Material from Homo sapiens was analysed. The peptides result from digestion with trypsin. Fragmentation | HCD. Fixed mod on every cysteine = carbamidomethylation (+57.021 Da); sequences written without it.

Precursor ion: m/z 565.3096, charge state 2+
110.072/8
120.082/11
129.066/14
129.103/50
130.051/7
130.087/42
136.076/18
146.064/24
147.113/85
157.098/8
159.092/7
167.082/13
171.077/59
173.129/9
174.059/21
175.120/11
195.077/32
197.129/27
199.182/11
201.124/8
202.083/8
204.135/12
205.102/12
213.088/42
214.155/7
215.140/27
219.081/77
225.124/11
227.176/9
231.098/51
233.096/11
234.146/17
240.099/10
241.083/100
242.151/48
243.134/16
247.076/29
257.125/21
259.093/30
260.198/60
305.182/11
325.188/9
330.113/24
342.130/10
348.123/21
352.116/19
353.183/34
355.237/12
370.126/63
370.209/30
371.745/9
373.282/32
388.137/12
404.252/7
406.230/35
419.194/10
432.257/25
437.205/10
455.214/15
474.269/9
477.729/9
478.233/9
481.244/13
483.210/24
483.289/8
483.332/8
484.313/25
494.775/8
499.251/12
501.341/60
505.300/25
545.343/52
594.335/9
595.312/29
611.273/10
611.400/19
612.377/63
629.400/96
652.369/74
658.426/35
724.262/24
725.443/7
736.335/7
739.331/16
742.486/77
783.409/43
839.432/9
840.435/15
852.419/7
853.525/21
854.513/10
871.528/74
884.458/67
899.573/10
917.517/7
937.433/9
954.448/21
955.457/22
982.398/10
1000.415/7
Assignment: EEQ[+0.9840]LQQILK
Confidence: 99%
Cleavages seen: 7 of 8; Protein: CDK-activating kinase assembly factor MAT1 (MNAT1, P51948); Location: 168-176; Species: Homo sapiens; Measured neutral mass: 1128.605 Da; Residues the ladder does not order: none
What each peak is: 129.103 (y1-H2O), 130.087 (y1-NH3), 147.113 (y1), 231.098 (a2), 241.083 (b2-H2O), 259.093 (b2), 260.198 (y2), 355.237 (int(QIL)), 370.126 (b3-H2O), 370.209 (int(LQQ)), 371.745 (y6^2), 373.282 (y3), 388.137 (b3), 483.210 (b4-H2O), 483.332 (y4-H2O), 484.313 (y4-NH3), 499.251 (int(Q[+0.9840]LQQ)), 501.341 (y4), 611.273 (b5-H2O), 612.377 (y5-NH3), 629.400 (y5), 739.331 (b6-H2O), 742.486 (y6), 852.419 (b7-H2O), 871.528 (y7)